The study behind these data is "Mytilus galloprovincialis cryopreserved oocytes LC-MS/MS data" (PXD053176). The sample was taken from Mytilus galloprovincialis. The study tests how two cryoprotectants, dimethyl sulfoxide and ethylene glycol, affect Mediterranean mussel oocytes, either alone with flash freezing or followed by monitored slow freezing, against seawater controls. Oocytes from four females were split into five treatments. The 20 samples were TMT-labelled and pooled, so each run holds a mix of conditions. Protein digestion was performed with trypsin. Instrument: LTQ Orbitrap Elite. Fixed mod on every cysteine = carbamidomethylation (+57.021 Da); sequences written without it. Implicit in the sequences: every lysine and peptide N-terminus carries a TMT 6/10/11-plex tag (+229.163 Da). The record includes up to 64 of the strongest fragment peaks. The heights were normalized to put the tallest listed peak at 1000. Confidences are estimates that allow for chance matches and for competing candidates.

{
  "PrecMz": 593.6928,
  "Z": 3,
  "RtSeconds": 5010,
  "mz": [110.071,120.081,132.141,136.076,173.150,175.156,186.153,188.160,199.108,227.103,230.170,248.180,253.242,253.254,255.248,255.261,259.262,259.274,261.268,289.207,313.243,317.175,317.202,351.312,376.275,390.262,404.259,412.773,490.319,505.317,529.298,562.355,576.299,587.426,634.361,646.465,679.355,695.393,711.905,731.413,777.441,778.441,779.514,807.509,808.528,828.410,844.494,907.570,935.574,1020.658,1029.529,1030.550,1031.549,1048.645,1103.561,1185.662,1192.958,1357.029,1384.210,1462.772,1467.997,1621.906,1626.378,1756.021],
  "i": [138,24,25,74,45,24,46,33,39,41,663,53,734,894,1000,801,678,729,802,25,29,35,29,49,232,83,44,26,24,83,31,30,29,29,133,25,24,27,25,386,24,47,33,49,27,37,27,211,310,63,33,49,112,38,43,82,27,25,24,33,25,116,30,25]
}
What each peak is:
- 376.28: y1
- 505.32: y2
- 634.36: y3
- 731.41: y4
- 844.49: y5
- 587.43: b1
- 807.51: b3
- 404.26: b3^2
- 935.57: b4
- 1048.65: b5
- 779.51: a3
- 907.57: a4
- 1020.66: a5
- 136.08: imm(Y)
- 230.17: whole tag
Top candidate: KGYQIPEEK (fairly confident)
Chemical formula: C73[13C]12H138N15[15N]3O22; Calculated monoisotopic mass: 1778.0547 Da; Precursor error: +1.1 ppm; Intensity explained: 24%; Bond coverage: 7 of 8; Precursor neutral mass: 1778.057 Da; Order not fixed by the main ion series: G2-Y3